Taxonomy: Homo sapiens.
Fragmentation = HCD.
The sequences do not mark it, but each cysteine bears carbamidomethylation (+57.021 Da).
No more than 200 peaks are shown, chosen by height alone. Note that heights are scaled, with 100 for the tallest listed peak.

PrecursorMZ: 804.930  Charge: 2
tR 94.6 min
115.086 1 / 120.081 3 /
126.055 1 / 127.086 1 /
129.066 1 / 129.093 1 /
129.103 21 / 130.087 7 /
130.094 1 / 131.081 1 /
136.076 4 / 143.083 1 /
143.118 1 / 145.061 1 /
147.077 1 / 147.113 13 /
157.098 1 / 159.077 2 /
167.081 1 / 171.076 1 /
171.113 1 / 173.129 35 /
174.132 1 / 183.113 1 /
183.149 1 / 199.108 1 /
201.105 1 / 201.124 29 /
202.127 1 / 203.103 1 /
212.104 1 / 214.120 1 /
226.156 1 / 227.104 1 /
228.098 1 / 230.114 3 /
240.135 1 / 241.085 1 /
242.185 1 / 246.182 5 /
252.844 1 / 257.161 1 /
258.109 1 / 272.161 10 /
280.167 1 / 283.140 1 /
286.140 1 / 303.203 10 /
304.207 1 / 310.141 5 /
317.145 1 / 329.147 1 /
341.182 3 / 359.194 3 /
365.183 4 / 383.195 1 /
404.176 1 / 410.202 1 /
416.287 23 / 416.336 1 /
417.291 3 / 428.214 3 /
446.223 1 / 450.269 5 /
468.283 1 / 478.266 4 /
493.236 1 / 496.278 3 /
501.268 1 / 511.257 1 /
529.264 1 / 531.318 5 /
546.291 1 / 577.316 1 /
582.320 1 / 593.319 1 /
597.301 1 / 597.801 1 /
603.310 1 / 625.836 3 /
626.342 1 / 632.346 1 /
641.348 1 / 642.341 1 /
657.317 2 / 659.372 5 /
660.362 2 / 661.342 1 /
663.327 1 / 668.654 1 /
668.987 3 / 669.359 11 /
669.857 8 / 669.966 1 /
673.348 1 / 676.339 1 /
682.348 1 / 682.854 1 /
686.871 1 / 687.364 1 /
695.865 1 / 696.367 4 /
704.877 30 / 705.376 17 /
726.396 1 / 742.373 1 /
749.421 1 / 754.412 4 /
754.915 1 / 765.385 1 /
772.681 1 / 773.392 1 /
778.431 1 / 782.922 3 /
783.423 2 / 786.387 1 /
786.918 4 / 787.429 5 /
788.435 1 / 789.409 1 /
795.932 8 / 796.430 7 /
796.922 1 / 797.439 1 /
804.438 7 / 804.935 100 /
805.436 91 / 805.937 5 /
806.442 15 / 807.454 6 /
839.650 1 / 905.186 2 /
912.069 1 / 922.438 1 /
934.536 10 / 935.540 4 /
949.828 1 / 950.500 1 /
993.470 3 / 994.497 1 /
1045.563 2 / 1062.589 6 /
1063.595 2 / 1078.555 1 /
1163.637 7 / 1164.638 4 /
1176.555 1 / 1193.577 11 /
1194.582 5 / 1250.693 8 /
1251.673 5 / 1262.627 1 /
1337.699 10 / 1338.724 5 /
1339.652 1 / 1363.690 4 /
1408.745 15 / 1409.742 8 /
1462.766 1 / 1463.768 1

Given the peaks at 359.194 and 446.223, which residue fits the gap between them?
The residue matching the gap of 87.029 is serine (S), residue mass 87.032.

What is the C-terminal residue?
That is lysine (K).

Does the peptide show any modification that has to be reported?
The answer is no.

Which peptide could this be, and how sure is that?
TVASSTQKFQDLGVK
How sure: 0.90

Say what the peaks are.
804.935 [prec++], 805.436 [prec++ isotope], 173.129 [a(2)], 704.877 [y(13)++], 201.124 [b(2)], 416.287 [y(4)], 129.103 [y(1)-H2O], 705.376 [y(13)++ isotope], 1408.745 [y(13)], 147.113 [y(1)], 669.359 [y(12)++], 1193.577 [b(11)], 303.203 [y(3)], 934.536 [y(8)], 1337.699 [y(12)], 272.161 [b(3)], 795.932 [prec-H2O++], 1409.742 [y(13) isotope], 669.857 [y(12)++ isotope], 1163.637 [y(10)], 796.430 [prec-H2O++ isotope], 130.087 [y(1)-NH3], 1062.589 [y(9)], 659.372 [y(6)], 805.937 [prec++ 2nd isotope], 246.182 [y(2)], 531.318 [y(5)], 1194.582 [b(11) isotope], 935.540 [y(8) isotope], 754.412 [y(14)++], 1363.690 [b(13)], 696.367 [y(13)-NH3++], 1164.638 [y(10) isotope], 120.081 [F immonium], 417.291 [y(4) isotope], 359.194 [b(4)], 341.182 [b(4)-H2O], 625.836 [y(11)++], 428.214 [b(5)-H2O], 230.114 [internal TQ], 159.077 [internal AS], 1045.563 [y(9)-NH3], 1063.595 [y(9) isotope], 657.317 [b(7)-H2O], 682.348 [b(13)++], 950.500 [b(9)], 754.915 [y(14)++ isotope], 695.865 [y(13)-H2O++], 212.104 [internal TQ-H2O], 1078.555 [b(10)], 1176.555 [b(11)-NH3], 642.341 [y(6)-NH3], 1463.768 [b(14) isotope], 789.409 [y(7)-NH3], 1462.766 [b(14)], 626.342 [y(11)++ isotope], 174.132 [a(2) isotope], 682.854 [b(13)++ isotope], 286.140 [internal DLG], 202.127 [b(2) isotope], 157.098 [internal GV], 529.264 [b(6)-H2O], 597.301 [b(11)++], 673.348 [b(13)-H2O++], 171.113 [internal VA], 257.161 [internal QK], 582.320 [y(10)++], 597.801 [b(11)++ isotope], 143.118 [internal VA-CO], 446.223 [b(5)], 183.113 [b(2)-H2O], 404.176 [internal SSTQ], 131.081 [internal AS-CO], 317.145 [internal STQ], 304.207 [y(3) isotope]

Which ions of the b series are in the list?
b2, b3, b4, b5, b9, b10, b11, b13 and b14.

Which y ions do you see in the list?
y1, y2, y3, y4, y5, y6, y8, y9, y10, y11, y12, y13 and y14.